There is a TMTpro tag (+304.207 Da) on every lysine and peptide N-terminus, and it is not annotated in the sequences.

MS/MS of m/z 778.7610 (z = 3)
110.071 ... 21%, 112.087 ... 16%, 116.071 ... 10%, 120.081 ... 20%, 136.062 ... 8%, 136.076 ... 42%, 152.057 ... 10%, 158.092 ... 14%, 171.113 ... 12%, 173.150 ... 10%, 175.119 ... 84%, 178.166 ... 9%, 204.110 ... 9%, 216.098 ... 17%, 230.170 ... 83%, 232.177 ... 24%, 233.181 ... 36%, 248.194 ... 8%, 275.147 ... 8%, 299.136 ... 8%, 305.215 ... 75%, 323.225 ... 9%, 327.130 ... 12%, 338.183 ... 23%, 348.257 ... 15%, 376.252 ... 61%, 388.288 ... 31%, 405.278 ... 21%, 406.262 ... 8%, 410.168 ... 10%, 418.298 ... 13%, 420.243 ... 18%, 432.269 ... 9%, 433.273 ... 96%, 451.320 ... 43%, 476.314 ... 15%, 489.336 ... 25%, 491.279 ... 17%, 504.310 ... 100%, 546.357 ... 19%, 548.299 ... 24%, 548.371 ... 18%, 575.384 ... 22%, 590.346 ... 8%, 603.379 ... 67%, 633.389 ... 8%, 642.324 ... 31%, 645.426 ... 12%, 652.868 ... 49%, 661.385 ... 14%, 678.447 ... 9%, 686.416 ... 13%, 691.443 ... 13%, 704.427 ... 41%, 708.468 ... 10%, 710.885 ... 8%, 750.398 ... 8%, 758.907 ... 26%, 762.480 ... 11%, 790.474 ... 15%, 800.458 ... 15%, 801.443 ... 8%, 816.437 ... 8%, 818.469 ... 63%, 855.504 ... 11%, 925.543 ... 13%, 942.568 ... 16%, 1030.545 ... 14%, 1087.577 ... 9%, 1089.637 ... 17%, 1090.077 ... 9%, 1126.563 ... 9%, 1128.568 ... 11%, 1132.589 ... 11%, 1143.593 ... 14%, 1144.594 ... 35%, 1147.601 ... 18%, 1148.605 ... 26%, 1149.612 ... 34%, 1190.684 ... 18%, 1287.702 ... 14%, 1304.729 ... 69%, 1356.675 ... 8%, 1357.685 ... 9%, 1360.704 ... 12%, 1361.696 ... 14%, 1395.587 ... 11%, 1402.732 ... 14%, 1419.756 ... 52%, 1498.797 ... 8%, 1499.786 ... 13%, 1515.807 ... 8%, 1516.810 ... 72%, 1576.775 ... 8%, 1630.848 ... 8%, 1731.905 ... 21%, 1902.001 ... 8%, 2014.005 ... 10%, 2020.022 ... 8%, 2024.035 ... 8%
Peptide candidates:
1) QATGRFEEDFIEKR - 60%
Observed mass: 2333.261 Da
Fragment annotation: 112.087 (imm R-NH3), 120.081 (imm F), 158.092 (y1-NH3), 175.119 (y1), 305.215 (intact tag), 405.278 (a1), 433.273 (b1), 476.314 (a2), 504.310 (b2), 750.398 (y9-NH3++), 758.907 (y9++), 800.458 (b5-H2O), 801.443 (b5-NH3), 818.469 (b5), 1498.797 (y9-H2O), 1499.786 (y9-NH3), 1516.810 (y9), 1902.001 (y13)

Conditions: The sample derives from Homo sapiens. Digestion: trypsin. Measured on Orbitrap Exploris 480 (HCD).